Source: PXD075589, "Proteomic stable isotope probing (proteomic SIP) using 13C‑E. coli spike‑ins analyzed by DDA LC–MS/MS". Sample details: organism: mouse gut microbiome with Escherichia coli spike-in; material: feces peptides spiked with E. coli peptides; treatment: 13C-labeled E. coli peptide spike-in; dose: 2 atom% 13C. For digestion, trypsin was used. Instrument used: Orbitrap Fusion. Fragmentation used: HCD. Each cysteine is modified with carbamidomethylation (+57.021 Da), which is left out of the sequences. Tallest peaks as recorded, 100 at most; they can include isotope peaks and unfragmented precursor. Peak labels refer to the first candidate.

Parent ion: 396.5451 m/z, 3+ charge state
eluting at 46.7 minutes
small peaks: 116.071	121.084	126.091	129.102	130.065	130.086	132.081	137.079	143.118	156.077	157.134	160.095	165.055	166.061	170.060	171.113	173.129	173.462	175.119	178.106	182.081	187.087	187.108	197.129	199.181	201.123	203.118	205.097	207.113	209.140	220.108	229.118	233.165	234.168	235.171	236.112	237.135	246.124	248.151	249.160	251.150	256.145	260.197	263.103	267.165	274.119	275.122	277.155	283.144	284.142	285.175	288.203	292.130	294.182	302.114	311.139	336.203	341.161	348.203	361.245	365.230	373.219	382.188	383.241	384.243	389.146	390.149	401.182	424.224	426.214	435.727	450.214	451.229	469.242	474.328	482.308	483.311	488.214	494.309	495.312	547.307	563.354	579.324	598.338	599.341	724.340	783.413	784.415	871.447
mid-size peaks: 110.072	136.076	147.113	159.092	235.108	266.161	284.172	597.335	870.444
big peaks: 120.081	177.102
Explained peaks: H immonium = 110.072, F immonium = 120.081, F immonium isotope = 121.084, y1-H2O+ = 129.102, y1-NH3+ = 130.086, a2+ = 143.118, y1+ = 147.113, W immonium = 159.092, W immonium isotope = 160.095, b2+ = 171.113, internal GF-CO = 177.102, internal GF-CO isotope = 178.106, internal GF = 205.097, internal FS-CO = 207.113, internal VH-CO = 209.140, internal FS = 235.108, internal FS isotope = 236.112, internal VH = 237.135, internal SW-CO = 246.124, y2-H2O+ = 266.161, y2-H2O+ isotope = 267.165, internal SW = 274.119, internal SW isotope = 275.122, y2+ = 284.172, y2+ isotope = 285.175, internal GFS = 292.130, internal WD = 302.114, internal VVH = 336.203, y3-H2O+ = 365.230, y3+ = 383.241, y3+ isotope = 384.243, internal SWD = 389.146, internal SWD isotope = 390.149, internal WDV = 401.182, y7++ = 435.727, internal DVVH = 451.229, y4+ = 482.308, y4+ isotope = 483.311, internal SWDV = 488.214, y5-H2O+ = 579.324, y5+ = 597.335, y5+ isotope = 598.338, y5+ 2nd isotope = 599.341, y6+ = 783.413, y6+ isotope = 784.415, y7+ = 870.444, y7+ isotope = 871.447
Best candidate: LGFSWDVVHK (0.99)
Mods: none
Chemical formula: C57H82N14O14
Error: -0.0 ppm
Share of listed intensity explained: 69%
Bond coverage: 8 of 9
Residues whose order the peaks leave open: L1-G2